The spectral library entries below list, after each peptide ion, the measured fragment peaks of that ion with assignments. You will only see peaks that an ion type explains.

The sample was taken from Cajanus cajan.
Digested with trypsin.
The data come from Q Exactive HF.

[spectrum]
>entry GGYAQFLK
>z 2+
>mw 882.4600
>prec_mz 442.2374
> 130.09|972 (y1-NH3+)
> 136.08|9999 (immonium Y)
> 147.11|1312 (y1+)
> 193.10|1027 (int(GY-CO))
> 200.10|1666 (int(AQ))
> 207.11|736 (int(YA-CO))
> 221.09|145 (int(GY))
> 233.16|316 (int(FL-CO))
> 235.11|256 (int(YA))
> 242.19|177 (y2-H2O+)
> 248.14|204 (int(QF-CO))
> 260.20|954 (y2+)
> 261.16|152 (int(FL))
> 276.13|222 (int(QF))
> 278.11|412 (b3+)
> 347.17|1697 (int(AQF))
> 363.17|366 (int(YAQ))
> 389.22|253 (int(QFL))
> 407.26|1196 (y3+)
> 460.26|176 (int(AQFL))
> 517.31|431 (y4-H2O+)
> 518.30|842 (y4-NH3+)
> 535.32|585 (y4+)
> 606.36|3549 (y5+)
> 769.42|312 (y6+)
Confidence in the match: 99%

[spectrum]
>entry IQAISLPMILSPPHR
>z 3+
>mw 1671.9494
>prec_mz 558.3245
> 157.13|1379 (int(AI-CO))
> 175.12|4641 (y1+)
> 185.13|839 (int(AI))
> 201.11|1091 (int(PM-CO))
> 229.10|2568 (int(PM))
> 242.15|3122 (b2+)
> 253.65|1323 (y4++)
> 313.19|2632 (b3+)
> 342.18|765 (int(LPM))
> 409.23|3601 (y3+)
> 489.26|1360 (y4-NH3+)
> 495.29|772 (b5-H2O+)
> 506.28|8344 (y4+)
> 513.30|1163 (b5+)
> 593.32|9999 (y5+)
> 626.38|2339 (b6+)
> 706.40|8534 (y6+)
> 819.48|3012 (y7+)
> 950.53|844 (y8+)
> 951.53|872 (y8+ isotope)
> 1047.58|6581 (y9+)
Confidence in the match: 99%

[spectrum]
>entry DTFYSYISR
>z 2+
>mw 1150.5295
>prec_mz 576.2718
> 136.08|7021 (immonium Y)
> 175.12|3923 (y1+)
> 189.09|3340 (a2+)
> 199.07|2512 (b2-H2O+)
> 201.12|567 (int(IS))
> 217.08|2173 (b2+)
> 245.12|703 (y2-NH3+)
> 251.10|1534 (int(YS))
> 262.15|599 (y2+)
> 283.14|1461 (int(FY-CO))
> 311.14|592 (int(FY))
> 346.14|2571 (b3-H2O+)
> 358.21|449 (y3-NH3+)
> 375.24|400 (y3+)
> 414.17|477 (int(YSY))
> 538.30|2741 (y4+)
> 625.33|9716 (y5+)
> 770.38|715 (y6-H2O+)
> 788.39|9999 (y6+)
> 935.46|4987 (y7+)
Confidence in the match: 99%

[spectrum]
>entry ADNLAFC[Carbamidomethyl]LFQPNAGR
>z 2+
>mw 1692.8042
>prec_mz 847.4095
> 175.12|1606 (y1+)
> 200.14|1777 (int(NL-CO))
> 228.13|1237 (int(NL))
> 301.11|1667 (b3+)
> 414.20|1252 (b4+)
> 468.20|1023 (b5-NH3+)
> 514.27|9203 (y5+)
> 625.30|1135 (y6-NH3+)
> 642.33|1324 (y6+)
> 789.40|4257 (y7+)
> 902.48|4394 (y8+)
> 1062.52|8500 (y9+)
> 1209.59|9999 (y10+)
> 1280.62|8930 (y11+)
Confidence in the match: 99%

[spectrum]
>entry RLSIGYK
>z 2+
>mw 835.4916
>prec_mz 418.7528
> 130.09|4821 (y1-NH3+)
> 136.08|6679 (immonium Y)
> 143.12|781 (int(IG-CO))
> 147.11|3032 (y1+)
> 171.11|113 (int(IG))
> 173.13|107 (int(LS-CO))
> 201.12|104 (int(LS))
> 242.20|267 (a2+)
> 253.17|541 (b2-NH3+)
> 258.14|228 (int(SIG))
> 270.19|363 (b2+)
> 292.16|234 (y2-H2O+)
> 293.15|108 (y2-NH3+)
> 310.18|875 (y2+)
> 329.23|272 (a3+)
> 339.21|298 (b3-H2O+)
> 340.20|309 (b3-NH3+)
> 357.22|1535 (b3+)
> 367.20|580 (y3+)
> 410.24|136 (precursor-NH3++)
> 442.31|2234 (a4+)
> 453.28|258 (b4-NH3+)
> 470.31|1083 (b4+)
> 480.28|237 (y4+)
> 499.33|1916 (a5+)
> 509.32|218 (b5-H2O+)
> 510.30|827 (b5-NH3+)
> 527.33|9438 (b5+)
> 567.31|132 (y5+)
> 662.40|9999 (a6+)
> 673.37|241 (b6-NH3+)
> 690.39|3044 (b6+)
Confidence in the match: 99%